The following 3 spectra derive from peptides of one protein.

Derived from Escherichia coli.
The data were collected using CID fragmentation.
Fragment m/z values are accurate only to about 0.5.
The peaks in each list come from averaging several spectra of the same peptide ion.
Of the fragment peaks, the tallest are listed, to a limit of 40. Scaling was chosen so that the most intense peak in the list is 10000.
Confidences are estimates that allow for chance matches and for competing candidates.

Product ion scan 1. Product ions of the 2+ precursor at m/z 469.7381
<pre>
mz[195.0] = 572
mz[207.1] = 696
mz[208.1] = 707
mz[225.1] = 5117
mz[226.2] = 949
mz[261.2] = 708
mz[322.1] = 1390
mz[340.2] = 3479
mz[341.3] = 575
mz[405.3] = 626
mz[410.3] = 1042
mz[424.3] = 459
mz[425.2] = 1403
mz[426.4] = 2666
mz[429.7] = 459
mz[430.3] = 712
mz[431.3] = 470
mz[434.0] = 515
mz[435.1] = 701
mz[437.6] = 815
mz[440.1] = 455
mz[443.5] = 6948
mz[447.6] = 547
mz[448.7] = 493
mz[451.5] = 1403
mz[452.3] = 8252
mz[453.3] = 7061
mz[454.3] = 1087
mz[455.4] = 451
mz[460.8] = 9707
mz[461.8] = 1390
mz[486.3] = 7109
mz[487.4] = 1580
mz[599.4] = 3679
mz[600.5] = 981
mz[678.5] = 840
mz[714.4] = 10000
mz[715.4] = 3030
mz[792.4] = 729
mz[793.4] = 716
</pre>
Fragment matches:
- b(2)-H2O, 207.1
- b(2)-NH3, 208.1
- b(2), 225.1
- y(2), 261.2
- b(3)-H2O, 322.1
- b(3), 340.2
- y(7)++, 426.4
- precursor-H2O++, 460.8
- y(4), 486.3
- y(4) M+1, 487.4
- y(5), 599.4
- y(5) M+1, 600.5
- b(6), 678.5
- y(6), 714.4
- y(6) M+1, 715.4
- b(7), 792.4
Peptide: SHDIPQNK - confident, 99%

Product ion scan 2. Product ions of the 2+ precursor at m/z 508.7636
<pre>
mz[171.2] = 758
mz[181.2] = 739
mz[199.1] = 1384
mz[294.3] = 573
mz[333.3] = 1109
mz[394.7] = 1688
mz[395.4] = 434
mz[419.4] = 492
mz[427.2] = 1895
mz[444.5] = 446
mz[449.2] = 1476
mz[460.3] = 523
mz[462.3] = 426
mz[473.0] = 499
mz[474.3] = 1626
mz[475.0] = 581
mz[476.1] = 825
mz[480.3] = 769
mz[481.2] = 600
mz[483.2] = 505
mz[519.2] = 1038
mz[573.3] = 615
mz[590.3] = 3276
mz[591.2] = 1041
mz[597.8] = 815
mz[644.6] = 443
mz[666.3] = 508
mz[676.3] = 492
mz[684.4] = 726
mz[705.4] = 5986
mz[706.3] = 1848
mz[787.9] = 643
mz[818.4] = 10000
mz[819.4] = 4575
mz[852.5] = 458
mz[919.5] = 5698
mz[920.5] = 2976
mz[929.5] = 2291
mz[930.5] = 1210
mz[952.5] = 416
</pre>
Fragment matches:
- a(2), 171.2
- b(2)-H2O, 181.2
- b(2), 199.1
- b(3)-H2O, 294.3
- y(2), 333.3
- b(4), 427.2
- y(7)++, 460.3
- b(5)-H2O, 480.3
- y(3), 519.2
- y(4)-NH3, 573.3
- y(4), 590.3
- y(4) M+1, 591.2
- b(6)-H2O, 666.3
- b(6), 684.4
- y(5), 705.4
- y(5) M+1, 706.3
- y(6), 818.4
- y(6) M+1, 819.4
- b(7)-H2O, 852.5
- y(7), 919.5
- y(7) M+1, 920.5
Peptide: PTIDAWWK - confident, 99%

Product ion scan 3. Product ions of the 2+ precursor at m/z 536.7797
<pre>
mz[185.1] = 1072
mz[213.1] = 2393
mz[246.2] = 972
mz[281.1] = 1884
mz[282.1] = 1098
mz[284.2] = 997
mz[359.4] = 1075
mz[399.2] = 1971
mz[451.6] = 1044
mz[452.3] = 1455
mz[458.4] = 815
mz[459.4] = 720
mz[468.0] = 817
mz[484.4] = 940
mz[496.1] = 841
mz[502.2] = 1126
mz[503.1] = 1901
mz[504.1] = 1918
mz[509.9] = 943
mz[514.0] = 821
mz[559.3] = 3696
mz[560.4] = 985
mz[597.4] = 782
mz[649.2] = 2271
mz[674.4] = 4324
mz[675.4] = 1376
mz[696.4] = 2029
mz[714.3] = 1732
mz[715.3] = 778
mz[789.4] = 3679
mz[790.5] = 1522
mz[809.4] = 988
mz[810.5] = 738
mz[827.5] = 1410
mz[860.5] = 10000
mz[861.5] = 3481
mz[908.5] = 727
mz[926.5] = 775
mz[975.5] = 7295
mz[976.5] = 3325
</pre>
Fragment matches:
- a(2), 185.1
- b(2), 213.1
- y(2), 246.2
- b(3), 284.2
- y(3), 359.4
- b(4), 399.2
- y(4), 458.4
- b(5)-H2O, 496.1
- y(5), 559.3
- y(5) M+1, 560.4
- b(6)-H2O, 597.4
- y(6), 674.4
- y(6) M+1, 675.4
- b(7), 714.3
- b(7) M+1, 715.3
- y(7), 789.4
- y(7) M+1, 790.5
- b(8)-H2O, 809.4
- b(8), 827.5
- y(8), 860.5
- y(8) M+1, 861.5
- b(9)-H2O, 908.5
- b(9), 926.5
- y(9), 975.5
- y(9) M+1, 976.5
Peptide: PDADDTVLVK - confident, 99%

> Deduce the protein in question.
Enterobactin synthase component B (entB, P0ADI4).

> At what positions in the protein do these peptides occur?
SHDIPQNK (14-21), PDADDTVLVK (114-123), PTIDAWWK (271-278).

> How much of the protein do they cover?
9% of the sequence (26 out of 285 residues).